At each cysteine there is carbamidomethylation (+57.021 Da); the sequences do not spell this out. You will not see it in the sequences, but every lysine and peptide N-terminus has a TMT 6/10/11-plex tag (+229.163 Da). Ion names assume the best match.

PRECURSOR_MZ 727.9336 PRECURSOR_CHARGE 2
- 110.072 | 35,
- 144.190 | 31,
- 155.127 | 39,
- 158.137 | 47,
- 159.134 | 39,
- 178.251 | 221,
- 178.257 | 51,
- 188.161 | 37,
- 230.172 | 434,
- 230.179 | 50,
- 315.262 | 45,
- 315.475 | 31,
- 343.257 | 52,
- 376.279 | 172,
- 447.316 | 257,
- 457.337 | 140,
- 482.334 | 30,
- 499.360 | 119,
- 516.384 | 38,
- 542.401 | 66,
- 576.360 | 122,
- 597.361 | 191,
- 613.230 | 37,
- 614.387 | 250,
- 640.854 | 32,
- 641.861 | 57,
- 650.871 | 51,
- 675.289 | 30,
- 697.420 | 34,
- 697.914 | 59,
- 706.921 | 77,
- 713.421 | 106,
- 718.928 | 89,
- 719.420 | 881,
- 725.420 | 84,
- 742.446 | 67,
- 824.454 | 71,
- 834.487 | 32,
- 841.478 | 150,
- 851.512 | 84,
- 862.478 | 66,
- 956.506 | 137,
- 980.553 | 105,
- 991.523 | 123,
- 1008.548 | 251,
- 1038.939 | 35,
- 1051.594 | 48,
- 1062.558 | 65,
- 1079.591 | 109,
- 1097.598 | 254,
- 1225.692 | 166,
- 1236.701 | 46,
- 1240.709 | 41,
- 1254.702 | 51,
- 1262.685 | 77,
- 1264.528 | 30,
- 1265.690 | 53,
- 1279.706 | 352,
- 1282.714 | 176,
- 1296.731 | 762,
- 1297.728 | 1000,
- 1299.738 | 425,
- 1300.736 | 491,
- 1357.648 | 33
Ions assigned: 376.279 [y1+]; 447.316 [y2+]; 576.360 [y3+]; 713.421 [y4+]; 841.478 [y5+]; 956.506 [y6+]; 343.257 [b1+]; 499.360 [b2+]; 614.387 [b3+]; 742.446 [b4+]; 1008.548 [b6+]; 1079.591 [b7+]; 824.454 [y5-NH3+]; 482.334 [b2-NH3+]; 597.361 [b3-NH3+]; 725.420 [b4-NH3+]; 862.478 [b5-NH3+]; 991.523 [b6-NH3+]; 1062.558 [b7-NH3+]; 315.262 [a1+]; 980.553 [a6+]; 1051.594 [a7+]; 718.928 [p-H2O++]; 719.420 [p-NH3++]; 110.072 [imm H]; 230.172 [tag ion]
Peptide matches:
- LRDQHEAK (confidence 0.99)
Formula: C57[13C]8H109N17[15N]2O18
Monoisotopic mass: 1453.8407 Da
Precursor mass error: +8.2 ppm
Bonds covered: 7 of 7
From protein: Methylthioribose-1-phosphate isomerase (mtnA, B8FRM1)
Observed mass: 1453.853 Da

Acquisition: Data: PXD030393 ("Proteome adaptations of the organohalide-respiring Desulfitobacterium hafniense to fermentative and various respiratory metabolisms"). The analysed material came from Desulfitobacterium hafniense DCB-2. The sample: strain: DCB-2; material: cells; extract: OFF-Gel peptide fraction; fraction: 09. Proteins were subjected to digestion with trypsin. How were the spectra acquired? On Orbitrap Fusion Lumos, using HCD.